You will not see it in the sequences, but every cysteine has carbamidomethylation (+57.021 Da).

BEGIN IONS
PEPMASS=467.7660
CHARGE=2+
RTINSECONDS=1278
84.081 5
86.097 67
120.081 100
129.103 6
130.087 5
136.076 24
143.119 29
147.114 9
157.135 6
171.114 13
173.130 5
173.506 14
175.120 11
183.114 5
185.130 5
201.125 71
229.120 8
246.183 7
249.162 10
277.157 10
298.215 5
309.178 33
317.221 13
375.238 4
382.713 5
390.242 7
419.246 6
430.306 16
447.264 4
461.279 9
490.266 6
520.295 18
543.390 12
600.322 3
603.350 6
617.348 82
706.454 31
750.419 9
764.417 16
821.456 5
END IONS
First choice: GLFPTMIR
Estimated probability: 0.50
Also possible: GLFPTMLR (confidence 0.50)
Neutral mass: 933.517 Da
Fragment matches under the best match:
  86.097 immonium L/I
  120.081 immonium F
  143.119 a2
  171.114 b2
  175.120 y1
  309.178 y5^2+
  382.713 y6^2+
  419.246 y3
  520.295 y4
  600.322 y5-NH3
  617.348 y5
  764.417 y6

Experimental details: The sample material stems from Saccharomyces cerevisiae. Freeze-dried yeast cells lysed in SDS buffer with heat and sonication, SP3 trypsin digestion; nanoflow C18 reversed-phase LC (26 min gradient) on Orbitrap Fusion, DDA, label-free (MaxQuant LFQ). Sample details: method: nano C18 LC, Orbitrap Fusion DDA, label-free. Protease used: trypsin. How were the ions fragmented? By HCD.